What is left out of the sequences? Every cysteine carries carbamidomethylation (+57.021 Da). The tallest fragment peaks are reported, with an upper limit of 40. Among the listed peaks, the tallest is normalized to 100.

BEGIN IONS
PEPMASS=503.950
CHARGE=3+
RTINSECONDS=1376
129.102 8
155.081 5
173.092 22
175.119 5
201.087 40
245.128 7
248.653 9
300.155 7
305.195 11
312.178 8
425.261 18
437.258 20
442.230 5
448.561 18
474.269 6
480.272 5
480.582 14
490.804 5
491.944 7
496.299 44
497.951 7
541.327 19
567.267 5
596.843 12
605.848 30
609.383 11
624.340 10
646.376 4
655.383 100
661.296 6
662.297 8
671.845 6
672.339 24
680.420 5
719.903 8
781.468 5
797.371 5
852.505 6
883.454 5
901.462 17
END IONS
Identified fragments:
| m/z | ion |
|---|---|
| 655.383 | y12^2 |
| 496.299 | y4 |
| 201.087 | b2 |
| 605.848 | y11^2 |
| 173.092 | a2 |
| 437.258 | y12^3 |
| 541.327 | y10^2 |
| 425.261 | y3 |
| 901.462 | b9 |
| 596.843 | y11-H2O^2 |
| 609.383 | y5 |
| 305.195 | y5^2 |
| 248.653 | y4^2 |
| 312.178 | y2 |
| 719.903 | y13^2 |
| 497.951 | prec-H2O^3 |
| 300.155 | b3 |
| 852.505 | y8 |
| 490.804 | y9^2 |
| 883.454 | b9-H2O |
| 480.272 | y13^3 |
| 680.420 | y6 |
| 175.119 | y1 |
| 442.230 | b9-H2O^2 |
| 781.468 | y7 |
| 646.376 | y12-H2O^2 |
Potential peptides: {"AEVETKATAIAIHR": "very high"}
Modified residues: none
Elemental formula: C65H112N20O21
Cleavages seen: 13 of 13
Precursor neutral mass: 1508.828 Da
Residues whose order the peaks leave open: none

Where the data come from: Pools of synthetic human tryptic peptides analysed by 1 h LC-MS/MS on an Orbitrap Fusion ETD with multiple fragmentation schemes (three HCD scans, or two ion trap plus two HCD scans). Recorded for this sample: run type: standard. Fragmentation: HCD. The peptides are synthetic standards.